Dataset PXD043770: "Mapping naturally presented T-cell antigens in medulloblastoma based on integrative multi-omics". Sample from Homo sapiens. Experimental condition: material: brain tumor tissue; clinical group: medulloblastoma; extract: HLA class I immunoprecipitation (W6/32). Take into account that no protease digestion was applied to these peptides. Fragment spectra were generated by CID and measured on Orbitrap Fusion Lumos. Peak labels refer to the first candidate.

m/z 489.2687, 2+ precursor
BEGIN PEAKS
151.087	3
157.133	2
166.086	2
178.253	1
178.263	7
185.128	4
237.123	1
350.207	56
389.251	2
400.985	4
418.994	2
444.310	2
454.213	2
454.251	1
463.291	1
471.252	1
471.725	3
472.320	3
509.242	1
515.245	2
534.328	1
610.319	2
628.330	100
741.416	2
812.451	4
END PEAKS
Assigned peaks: 166.09 y1 +F, 237.12 y2 +A, 350.21 y3 +L, 463.29 y4 +I, 534.33 y5 +A, 515.25 b5, 628.33 b6 +I, 741.42 b7 +L, 812.45 b8 +A, 610.32 b6-18, 157.13 internal-AI-28, 185.13 internal-AI
Top hit: SEVQAILAF (likely, 65%); alternatively EKQEILAF (unlikely, 35%)
Another sequence also explains some of the peaks.